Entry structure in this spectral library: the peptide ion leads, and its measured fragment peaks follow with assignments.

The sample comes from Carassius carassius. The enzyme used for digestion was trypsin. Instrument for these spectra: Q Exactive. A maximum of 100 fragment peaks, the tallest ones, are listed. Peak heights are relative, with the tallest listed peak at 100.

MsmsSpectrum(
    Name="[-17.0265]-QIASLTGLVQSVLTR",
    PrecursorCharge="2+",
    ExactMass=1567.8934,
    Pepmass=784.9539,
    peaks=[(162.5730, 8.9), (162.6190, 3.1), (170.3363, 2.5), (170.3531, 3.0), (173.9444, 2.7), (175.9815, 2.9), (183.9827, 3.4), (241.4734, 3.7), (276.1661, 4.7, "y2"), (298.3479, 5.2), (301.3014, 4.1), (329.6645, 4.7), (365.1818, 28.6, "b4-H2O"), (383.1922, 5.8, "b4"), (389.2495, 8.3, "y3"), (418.7834, 21.1), (450.2707, 7.4), (457.3116, 4.9), (478.2665, 5.7, "b5-H2O"), (547.0089, 6.7), (575.3509, 10.5, "y5"), (636.3371, 21.8, "b7-H2O"), (650.2654, 25.2), (703.4082, 43.2, "y6"), (744.4949, 7.6), (802.4789, 54.8, "y7"), (915.5684, 9.2, "y8"), (972.5816, 43.5, "y9"), (973.5582, 9.6), (1022.4622, 10.6), (1073.6327, 100.0, "y10")]
)
Match confidence: 99%

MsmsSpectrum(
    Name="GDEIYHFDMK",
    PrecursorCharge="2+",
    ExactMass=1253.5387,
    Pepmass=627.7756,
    peaks=[(159.0765, 4.1), (162.4870, 2.9), (162.5346, 7.8), (169.1352, 3.4), (173.0559, 23.0, "b2"), (175.1186, 6.3), (182.3445, 3.4), (187.0710, 10.1), (201.1226, 16.3), (211.1432, 4.2), (215.1367, 6.1), (215.3238, 4.1), (230.9285, 4.6), (244.1656, 21.7), (246.3492, 4.5), (250.1178, 23.6), (278.1128, 7.6), (278.1530, 39.1, "y2"), (301.1325, 6.2), (302.0976, 93.7, "b3"), (327.2047, 6.6), (360.7661, 4.7), (369.1763, 10.4), (378.3618, 5.9), (382.1492, 5.7), (387.1858, 12.0), (400.1626, 11.4, "internal-HFD"), (410.4333, 6.8), (417.2056, 6.1), (418.6895, 10.2), (461.5969, 5.8), (480.2449, 6.0), (540.2499, 12.4, "y4"), (546.8541, 10.1), (601.3044, 11.4), (639.3102, 12.0), (645.3302, 13.1), (650.1669, 15.2), (677.3082, 35.8, "y5"), (694.2717, 9.8), (696.4119, 12.1), (715.3007, 8.9, "b6"), (723.4017, 12.7), (741.4192, 10.0), (765.3081, 12.4), (821.3776, 40.4), (839.3879, 15.8), (840.3715, 100.0, "y6"), (884.3769, 9.7), (905.4327, 9.4), (916.6457, 10.9), (923.4425, 14.6), (969.5181, 11.7), (977.3942, 41.5, "b8"), (1068.5087, 10.4), (1086.5231, 10.9)]
)
Match confidence: 99%